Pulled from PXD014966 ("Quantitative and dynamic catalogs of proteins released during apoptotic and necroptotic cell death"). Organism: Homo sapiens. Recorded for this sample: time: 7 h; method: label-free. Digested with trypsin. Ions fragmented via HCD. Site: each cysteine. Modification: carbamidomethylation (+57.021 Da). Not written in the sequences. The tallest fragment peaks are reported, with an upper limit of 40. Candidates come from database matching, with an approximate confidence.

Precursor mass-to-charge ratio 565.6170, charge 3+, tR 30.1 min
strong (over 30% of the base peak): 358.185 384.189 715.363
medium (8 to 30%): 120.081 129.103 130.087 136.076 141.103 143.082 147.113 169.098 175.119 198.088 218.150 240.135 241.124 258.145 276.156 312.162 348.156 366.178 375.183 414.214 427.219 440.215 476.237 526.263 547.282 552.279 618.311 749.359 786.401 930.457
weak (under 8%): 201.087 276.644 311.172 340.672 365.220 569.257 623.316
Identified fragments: 147.113 is y(1) +K, 276.156 is y(2) +E, 476.237 is y(4) +AE, 618.311 is y(6) +AA, 715.363 is y(7) +P, 358.185 is y(7)++, 786.401 is y(8) +A, 930.457 is y(10) +GS, 143.082 is b(2) +AA, 240.135 is b(3) +P, 384.189 is b(5) +GS, 526.263 is b(7) +AA, 623.316 is b(8) +P, 129.103 is y(1)-H2O, 130.087 is y(1)-NH3, 258.145 is y(2)-H2O, 366.178 is b(5)-H2O, 141.103 is internal-AP-CO, 169.098 is internal-AP, 201.087 is internal-AE, 311.172 is internal-AAPA, 440.215 is internal-PAAAE, 569.257 is internal-PAAAEE
Candidate peptides:
1. AAPGSAAPAAGSAPAAAEEK 0.99
PTMs: none
Precursor error: +1.2 ppm
Explained intensity: 64%
Bonds covered: 12 of 19
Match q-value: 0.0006
Source protein: Large ribosomal subunit protein P2 (RPLP2, P05387)
Residues: 75-94
Protein's organism: Homo sapiens
Observed mass: 1693.829 Da
Specificity: one end was not made by the enzyme